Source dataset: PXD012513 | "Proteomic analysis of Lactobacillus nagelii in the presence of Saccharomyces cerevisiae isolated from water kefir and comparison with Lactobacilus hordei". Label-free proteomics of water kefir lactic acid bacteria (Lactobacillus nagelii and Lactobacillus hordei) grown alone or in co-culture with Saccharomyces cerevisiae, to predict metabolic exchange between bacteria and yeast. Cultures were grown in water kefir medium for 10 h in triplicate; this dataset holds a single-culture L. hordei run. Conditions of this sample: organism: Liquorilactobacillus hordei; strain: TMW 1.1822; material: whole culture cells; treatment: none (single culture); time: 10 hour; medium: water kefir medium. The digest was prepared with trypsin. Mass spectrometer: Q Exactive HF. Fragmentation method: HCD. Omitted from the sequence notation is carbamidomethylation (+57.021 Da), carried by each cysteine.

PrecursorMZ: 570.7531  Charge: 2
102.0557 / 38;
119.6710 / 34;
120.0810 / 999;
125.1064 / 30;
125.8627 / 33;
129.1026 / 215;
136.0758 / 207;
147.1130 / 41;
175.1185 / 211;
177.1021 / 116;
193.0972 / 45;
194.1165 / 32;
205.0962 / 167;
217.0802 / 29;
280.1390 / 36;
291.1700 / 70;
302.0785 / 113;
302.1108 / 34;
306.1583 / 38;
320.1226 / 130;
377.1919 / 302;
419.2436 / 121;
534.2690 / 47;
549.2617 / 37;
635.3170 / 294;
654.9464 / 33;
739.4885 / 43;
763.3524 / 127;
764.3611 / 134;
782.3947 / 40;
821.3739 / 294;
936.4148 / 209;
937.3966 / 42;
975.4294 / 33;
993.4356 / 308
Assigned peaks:
* 175.1185 = y1
* 306.1583 = y2
* 419.2436 = y3
* 534.2690 = y4
* 635.3170 = y5
* 764.3611 = y6
* 821.3739 = y7
* 936.4148 = y8
* 993.4356 = y9
* 205.0962 = b2
* 320.1226 = b3
* 975.4294 = y9-H2O
* 302.1108 = b3-H2O
* 177.1021 = a2
* 217.0802 = int(TD)
* 102.0557 = imm. E
* 120.0810 = imm. F
Top hit: FGDGETDIMR 99%
Formula: C47H73N13O18S; Mass error: -0.1 ppm; Share of listed intensity explained: 68%; Bonds covered: 9 of 9; Order not shown by the fragments: none